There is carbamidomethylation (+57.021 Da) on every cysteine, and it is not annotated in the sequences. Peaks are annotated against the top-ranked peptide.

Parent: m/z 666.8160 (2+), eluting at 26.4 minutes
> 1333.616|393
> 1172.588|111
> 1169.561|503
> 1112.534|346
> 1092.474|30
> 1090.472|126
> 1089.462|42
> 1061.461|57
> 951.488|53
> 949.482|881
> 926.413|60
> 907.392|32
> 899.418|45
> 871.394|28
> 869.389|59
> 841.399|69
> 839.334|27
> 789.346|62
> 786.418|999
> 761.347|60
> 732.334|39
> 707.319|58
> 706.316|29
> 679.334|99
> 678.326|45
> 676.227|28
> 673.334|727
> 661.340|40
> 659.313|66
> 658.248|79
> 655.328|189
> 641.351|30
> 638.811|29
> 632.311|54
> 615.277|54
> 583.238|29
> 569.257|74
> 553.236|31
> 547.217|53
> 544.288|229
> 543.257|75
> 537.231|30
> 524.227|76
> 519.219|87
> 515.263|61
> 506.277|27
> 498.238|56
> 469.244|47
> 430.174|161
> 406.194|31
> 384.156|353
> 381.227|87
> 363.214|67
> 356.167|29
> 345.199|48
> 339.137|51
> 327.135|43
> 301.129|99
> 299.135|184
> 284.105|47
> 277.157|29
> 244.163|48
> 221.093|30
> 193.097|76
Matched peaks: y2 +PK = 244.163; y3 +H = 381.227; y4 +Y = 544.288; y5 +E = 673.334; y6 +I = 786.418; y7 +Y = 949.482; y8 +Y = 1112.534; y9 +G = 1169.561; b2 +YG = 221.093; b3 +Y = 384.156; b4 +Y = 547.217; b6 +IE = 789.346; b8 +YH = 1089.462; y3-H2O = 363.214; y5-H2O = 655.328; a2 = 193.097; a3 = 356.167; a6 = 761.347; internal YI = 277.157; internal YH = 301.129; internal YY = 327.135; internal EYH = 430.174; internal IEYH = 543.257; internal YYIE = 569.257
Potential peptides:
1) YGYYIEYHPK - 99%
PTMs: none
Calculated mass: 1331.6186 Da
Precursor error: -0.9 ppm
Explained intensity: 67%
Order taken from the database: P9-K10

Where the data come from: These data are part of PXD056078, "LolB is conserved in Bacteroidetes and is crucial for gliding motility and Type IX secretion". Taxonomy: Flavobacterium johnsoniae. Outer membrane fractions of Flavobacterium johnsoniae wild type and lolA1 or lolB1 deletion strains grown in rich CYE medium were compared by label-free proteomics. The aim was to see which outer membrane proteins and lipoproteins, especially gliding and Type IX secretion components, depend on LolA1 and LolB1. Digestion protease: trypsin. Instrument = timsTOF Pro.